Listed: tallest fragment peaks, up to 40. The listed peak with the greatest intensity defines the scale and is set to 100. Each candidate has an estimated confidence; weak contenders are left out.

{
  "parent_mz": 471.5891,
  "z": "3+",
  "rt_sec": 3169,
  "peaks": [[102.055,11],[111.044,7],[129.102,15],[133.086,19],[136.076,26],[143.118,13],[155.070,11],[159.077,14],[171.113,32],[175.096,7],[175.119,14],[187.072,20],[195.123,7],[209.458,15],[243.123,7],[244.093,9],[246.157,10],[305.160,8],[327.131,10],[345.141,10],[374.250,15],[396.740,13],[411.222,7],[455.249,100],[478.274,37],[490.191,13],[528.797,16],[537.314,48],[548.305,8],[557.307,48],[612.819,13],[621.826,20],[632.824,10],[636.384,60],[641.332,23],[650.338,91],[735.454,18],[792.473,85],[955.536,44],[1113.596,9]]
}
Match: IGEGTYGVVYKAR (confident)
Modified residues: none
Monoisotopic mass: 1411.7460 Da
Mass error: -0.3 ppm
Cleavages seen: 12 of 12
Organism: Homo sapiens
What each peak is:
102.055 Imm-E
136.076 Imm-Y
143.118 a2
159.077 internal-GT
171.113 b2
175.119 y1
187.072 internal-GE
244.093 internal-GEG
246.157 y2
345.141 internal-GEGT
374.250 y3
396.740 y7++
478.274 y8++
528.797 y9++
537.314 y4
548.305 y10-H2O++
557.307 y10++
612.819 y11-H2O++
621.826 y11++
636.384 y5
641.332 y12-H2O++
650.338 y12++
735.454 y6
792.473 y7
955.536 y8
1113.596 y10

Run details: Source organism: Homo sapiens. Sample details: material: cultured breast cancer cells. The protease here was trypsin. Frag. method: HCD.